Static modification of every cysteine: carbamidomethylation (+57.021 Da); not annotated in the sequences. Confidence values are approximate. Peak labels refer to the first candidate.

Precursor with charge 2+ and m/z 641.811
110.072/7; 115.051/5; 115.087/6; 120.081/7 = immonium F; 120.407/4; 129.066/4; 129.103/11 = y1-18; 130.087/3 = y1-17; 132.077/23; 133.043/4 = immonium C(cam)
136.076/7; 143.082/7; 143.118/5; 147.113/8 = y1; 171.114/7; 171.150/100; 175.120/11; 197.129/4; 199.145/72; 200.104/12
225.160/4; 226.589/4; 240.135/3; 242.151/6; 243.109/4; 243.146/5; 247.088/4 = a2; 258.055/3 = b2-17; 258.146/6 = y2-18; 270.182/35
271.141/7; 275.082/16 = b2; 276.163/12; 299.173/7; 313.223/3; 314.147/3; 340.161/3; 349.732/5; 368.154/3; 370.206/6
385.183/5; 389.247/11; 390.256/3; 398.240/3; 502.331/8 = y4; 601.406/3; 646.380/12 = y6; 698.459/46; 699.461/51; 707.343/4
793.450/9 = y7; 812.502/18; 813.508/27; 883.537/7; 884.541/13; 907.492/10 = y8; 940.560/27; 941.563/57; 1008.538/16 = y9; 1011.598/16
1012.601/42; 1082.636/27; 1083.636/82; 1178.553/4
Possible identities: {"NCTNFGSLIEK": "90%"}
Modifications: only the fixed ones
Elemental formula: C54H87N15O19S
Intensity explained: 12%
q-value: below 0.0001
Looks chimeric with: VVAAGANPVLITR/2 at m/z 640.89, with y1 175.120, b2 199.145, b3 270.182, b5 398.240, y5 601.406, y6 698.459, y7 812.502, y8 883.537, y9 940.560, y10 1011.598, y11 1082.636

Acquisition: The sample under study is from Arabidopsis thaliana. Thylakoid proteins reduced (TCEP), alkylated (iodoacetamide), trypsin in-solution digest, C18 desalting; nano-LC (Ultimate 3000, PepMap C18) on Orbitrap Exploris 240 with a long acetonitrile gradient; 15N metabolic labelling for turnover. enzyme=trypsin. Mass spectrometer Orbitrap Exploris 240, fragmentation HCD.